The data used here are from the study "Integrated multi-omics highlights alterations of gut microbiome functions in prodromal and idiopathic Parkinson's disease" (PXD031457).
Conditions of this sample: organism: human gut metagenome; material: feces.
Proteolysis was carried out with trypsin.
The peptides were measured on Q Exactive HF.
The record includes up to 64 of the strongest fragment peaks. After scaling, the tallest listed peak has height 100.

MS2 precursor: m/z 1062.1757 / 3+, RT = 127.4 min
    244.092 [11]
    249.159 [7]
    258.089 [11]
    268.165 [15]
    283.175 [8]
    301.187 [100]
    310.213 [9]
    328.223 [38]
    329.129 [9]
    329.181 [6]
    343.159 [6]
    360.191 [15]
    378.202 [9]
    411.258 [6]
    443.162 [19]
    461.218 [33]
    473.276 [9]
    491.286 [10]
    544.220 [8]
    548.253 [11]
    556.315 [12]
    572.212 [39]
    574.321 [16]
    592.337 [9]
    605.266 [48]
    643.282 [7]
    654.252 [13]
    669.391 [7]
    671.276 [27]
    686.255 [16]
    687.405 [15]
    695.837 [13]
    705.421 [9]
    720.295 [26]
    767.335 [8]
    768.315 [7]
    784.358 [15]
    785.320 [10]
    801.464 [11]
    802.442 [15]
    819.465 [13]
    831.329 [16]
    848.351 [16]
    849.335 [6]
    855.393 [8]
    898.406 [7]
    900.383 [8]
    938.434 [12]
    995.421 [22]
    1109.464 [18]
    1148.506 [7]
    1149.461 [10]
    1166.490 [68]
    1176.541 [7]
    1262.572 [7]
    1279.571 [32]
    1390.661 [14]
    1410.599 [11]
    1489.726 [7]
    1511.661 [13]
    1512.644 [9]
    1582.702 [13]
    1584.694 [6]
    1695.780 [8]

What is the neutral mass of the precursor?
3183.505 Da, obtained as 3 × (m/z − 1.00728).

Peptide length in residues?
Length: 29 residues.

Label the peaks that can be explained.
- 301.187: y3
- 461.218: y4
- 548.253: y5
- 605.266: y6
- 720.295: y7
- 848.351: y8
- 995.421: y9
- 1109.464: y10
- 1166.490: y11
- 1279.571: y12
- 1410.599: y13
- 1511.661: y14
- 1582.702: y15
- 1695.780: y16
- 328.223: b3
- 491.286: b4
- 592.337: b5
- 705.421: b6
- 819.465: b7
- 1390.661: b12
- 1489.726: b13
- 283.175: y3-H2O
- 831.329: y8-NH3
- 1149.461: y11-NH3
- 1262.572: y12-NH3
- 310.213: b3-H2O
- 473.276: b4-H2O
- 574.321: b5-H2O
- 687.405: b6-H2O
- 801.464: b7-H2O
- 802.442: b7-NH3
- 244.092: internal NE
- 258.089: internal PC(cam)
- 329.129: internal PC(cam)A
- 329.181: internal TLN
- 343.159: internal NEV
- 360.191: internal LYT-H2O
- 378.202: internal LYT
- 572.212: internal PC(cam)ANE

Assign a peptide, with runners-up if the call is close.
TILYTLNPC(cam)ANEVIATMLGNFQDGSC(cam)PGK (0.99)

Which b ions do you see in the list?
b3, b4, b5, b6, b7, b12 and b13.

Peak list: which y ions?
y3, y4, y5, y6, y7, y8, y9, y10, y11, y12, y13, y14, y15 and y16.

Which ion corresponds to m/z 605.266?
The signal at m/z 605.266 is annotated y6: the last 6 residues (GSCPGK), charge 1+.